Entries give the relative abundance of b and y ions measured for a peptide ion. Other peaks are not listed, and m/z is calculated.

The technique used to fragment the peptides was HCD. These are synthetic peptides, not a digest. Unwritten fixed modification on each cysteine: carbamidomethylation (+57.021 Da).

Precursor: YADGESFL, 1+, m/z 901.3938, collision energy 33
132.1019 4 y1
235.1077 100 b2
279.1703 35 y2
350.1347 68 b3
366.2024 6 y3
407.1561 21 b4
495.2449 1 y4
536.1987 22 b5
623.2308 11 b6
770.2991 2 b7

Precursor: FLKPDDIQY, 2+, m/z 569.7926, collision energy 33
182.0812 100 y1
261.1598 21 b2
301.1708 1 b5 2+
310.1397 16 y2
358.6843 22 b6 2+
389.2547 11 b3
415.2263 4 b7 2+
479.2556 1 b8 2+
486.3075 1 b4
538.2507 1 y4
601.3344 4 b5
716.3614 79 b6
750.3304 3 y6
829.4454 35 b7
878.4254 11 y7
957.5040 7 b8
991.5095 1 y8

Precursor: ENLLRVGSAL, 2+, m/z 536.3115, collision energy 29
132.1019 75 y1
203.1390 45 y2
244.0928 54 b2
290.1711 6 y3
347.1925 6 y4
357.1768 21 b3
358.2267 1 y7 2+
391.7296 1 b7 2+
414.7687 3 y8 2+
435.2456 5 b8 2+
446.2609 11 y5
470.2609 2 b4
470.7642 3 b9 2+
471.7902 1 y9 2+
602.3621 81 y6
626.3621 18 b5
715.4461 100 y7
725.4304 12 b6
782.4519 10 b7
828.5302 66 y8
869.4839 22 b8
940.5211 29 b9
942.5731 7 y9

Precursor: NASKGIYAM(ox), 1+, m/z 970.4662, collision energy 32
166.0532 17 y1
186.0873 30 b2
237.0903 10 y2
273.1194 15 b3
400.1537 18 y3
401.2143 13 b4
458.2358 63 b5
571.3198 100 b6
698.3542 20 y6
734.3832 31 b7
785.3862 18 y7
805.4203 31 b8

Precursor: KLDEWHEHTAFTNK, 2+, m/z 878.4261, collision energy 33
147.1128 30 y1
242.1863 12 b2
261.1557 100 y2
357.2133 47 b3
362.2034 94 y3
474.2327 3 y8 2+
486.2558 18 b4
509.2718 61 y4
538.2514 11 b8 2+
542.7621 9 y9 2+
580.3090 41 y5
588.7753 16 b9 2+
624.2938 38 b10 2+
635.8018 6 y10 2+
672.3351 22 b5
681.3566 38 y6
697.8280 34 b11 2+
700.3231 7 y11 2+
748.3519 12 b12 2+
757.8366 34 y12 2+
805.3734 29 b13 2+
809.3940 45 b6
814.3786 42 y13 2+
818.4155 58 y7
938.4366 49 b7
947.4581 43 y8
1075.4956 37 b8
1084.5171 55 y9
1176.5432 17 b9
1247.5803 34 b10
1270.5963 26 y10
1394.6488 32 b11
1399.6389 17 y11
1495.6964 6 b12
1514.6659 14 y12
1609.7394 6 b13
1627.7500 7 y13

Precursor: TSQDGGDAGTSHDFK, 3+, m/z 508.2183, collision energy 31
147.1128 28 y1
189.0870 62 b2
294.1812 100 y2
317.1456 5 b3
317.1532 5 y5 2+
367.6770 8 y6 2+
396.1878 18 y7 2+
409.2082 22 y3
431.7063 37 y8 2+
489.2198 20 y9 2+
517.7305 18 y10 2+
546.2413 65 y11 2+
603.7547 79 y12 2+
633.2991 31 y5
661.2424 8 b7
667.7840 30 y13 2+
711.3000 29 y14 2+
734.3468 24 y6
791.3682 51 y7
862.4053 24 y8
977.4323 4 y9
1091.4752 7 y11
1206.5022 9 y12

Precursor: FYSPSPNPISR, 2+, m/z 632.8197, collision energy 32
175.1190 4 y1
262.1510 4 y2
293.6690 1 y5 2+
311.1390 38 b2
342.1954 28 y6 2+
375.2350 1 y3
385.7114 10 y7 2+
398.1711 13 b3
434.2378 20 y8 2+
472.2878 28 y4
477.7538 16 y9 2+
586.3307 7 y5
683.3835 62 y6
770.4155 28 y7
867.4683 100 y8
954.5003 77 y9
1117.5636 4 y10